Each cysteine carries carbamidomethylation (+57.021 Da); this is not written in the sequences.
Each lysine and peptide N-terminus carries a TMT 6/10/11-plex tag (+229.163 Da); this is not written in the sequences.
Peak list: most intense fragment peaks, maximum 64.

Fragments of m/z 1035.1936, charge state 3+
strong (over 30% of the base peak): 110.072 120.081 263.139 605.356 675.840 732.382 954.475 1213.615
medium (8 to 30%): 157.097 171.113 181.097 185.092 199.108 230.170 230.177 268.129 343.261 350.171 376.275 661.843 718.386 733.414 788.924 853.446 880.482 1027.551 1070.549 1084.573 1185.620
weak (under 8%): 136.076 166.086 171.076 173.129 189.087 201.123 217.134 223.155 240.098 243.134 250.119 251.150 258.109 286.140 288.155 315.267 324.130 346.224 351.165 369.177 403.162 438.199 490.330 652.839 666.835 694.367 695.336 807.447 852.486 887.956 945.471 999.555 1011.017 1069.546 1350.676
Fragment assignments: 110.072 imm H, 120.081 imm F, 157.097 internal SP-CO, 166.086 y1, 171.076 internal TS-H2O, 171.113 internal PT-CO, 173.129 internal SL-CO, 181.097 internal PT-H2O, 185.092 internal SP, 189.087 internal TS, 199.108 internal PT, 201.123 internal SL, 223.155 internal HL-CO, 230.170 intact tag, 243.134 internal LE, 251.150 internal HL, 263.139 y2, 268.129 internal PTS-H2O, 286.140 internal PTS, 288.155 internal SLS, 324.130 internal GEH, 350.171 y3, 490.330 b2, 605.356 b3, 666.835 b9-H2O 2+, 675.840 b9 2+, 732.382 b10 2+, 733.414 b4, 788.924 b11 2+, 852.486 a5, 853.446 b12 2+, 880.482 b5, 887.956 b13-H2O 2+, 945.471 b14-H2O 2+, 954.475 b14 2+, 999.555 a6, 1011.017 b15 2+, 1027.551 b6, 1084.573 b7, 1185.620 a8, 1213.615 b8, 1350.676 b9
Hits:
  LFDQFFGEHLLESDLFPTSTSLSPF - very high
Molecular formula: C144[13C]4H212N29[15N]O43
Monoisotopic mass: 3102.5429 Da
Mass error: +5.2 ppm
Backbone bonds with an ion: 16 of 24
Residues whose order the peaks leave open: L1-F2, S13-D14, F16-L22

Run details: Organism of origin: Homo sapiens. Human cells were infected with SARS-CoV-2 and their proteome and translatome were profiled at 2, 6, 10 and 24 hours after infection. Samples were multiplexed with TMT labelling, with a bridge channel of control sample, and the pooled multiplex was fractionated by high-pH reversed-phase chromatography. Sample conditions: run type: fraction series; material: cells; fraction: 6. Proteins were cut into peptides with trypsin. Acquisition: HCD on Q Exactive HF.